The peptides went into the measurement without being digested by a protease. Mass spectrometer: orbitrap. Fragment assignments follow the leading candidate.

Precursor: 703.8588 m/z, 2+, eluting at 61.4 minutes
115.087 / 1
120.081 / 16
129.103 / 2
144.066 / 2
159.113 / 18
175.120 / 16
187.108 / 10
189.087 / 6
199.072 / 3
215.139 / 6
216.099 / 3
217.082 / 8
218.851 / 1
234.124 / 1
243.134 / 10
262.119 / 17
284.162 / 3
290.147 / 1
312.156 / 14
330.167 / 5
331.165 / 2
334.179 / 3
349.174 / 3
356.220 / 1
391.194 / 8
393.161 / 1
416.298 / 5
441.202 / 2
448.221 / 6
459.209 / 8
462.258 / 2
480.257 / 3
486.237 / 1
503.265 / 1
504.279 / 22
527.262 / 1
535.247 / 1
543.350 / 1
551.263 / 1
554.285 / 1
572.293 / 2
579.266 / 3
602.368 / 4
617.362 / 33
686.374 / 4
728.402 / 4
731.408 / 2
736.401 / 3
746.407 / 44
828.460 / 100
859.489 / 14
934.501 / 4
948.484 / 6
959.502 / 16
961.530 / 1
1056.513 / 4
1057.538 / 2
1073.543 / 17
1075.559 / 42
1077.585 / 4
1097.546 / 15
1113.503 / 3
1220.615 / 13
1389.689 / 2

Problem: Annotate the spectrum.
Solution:
  175.120 y1 +R
  416.298 y3 +LK
  602.368 y5 +AD
  731.408 y6 +E
  828.460 y7 +P
  959.502 y8 +M
  480.257 y8 2+
  1073.543 y9 +N
  1220.615 y10 +F
  187.108 b2 +SV
  334.179 b3 +F
  448.221 b4 +N
  579.266 b5 +M
  1056.513 y9-NH3
  159.113 a2
  551.263 a5
  234.124 FN-CO internal
  262.119 FN internal
  393.161 FNM internal
  120.081 F immonium

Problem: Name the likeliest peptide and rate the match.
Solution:
* SVFNMPEADLKR: confident, 99%

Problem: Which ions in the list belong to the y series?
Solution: y1, y3, y5, y6, y7, y8, y9 and y10.

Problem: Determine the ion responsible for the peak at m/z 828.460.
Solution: Peak m/z 828.460 -> y7: the last 7 residues (PEADLKR), charge 1+.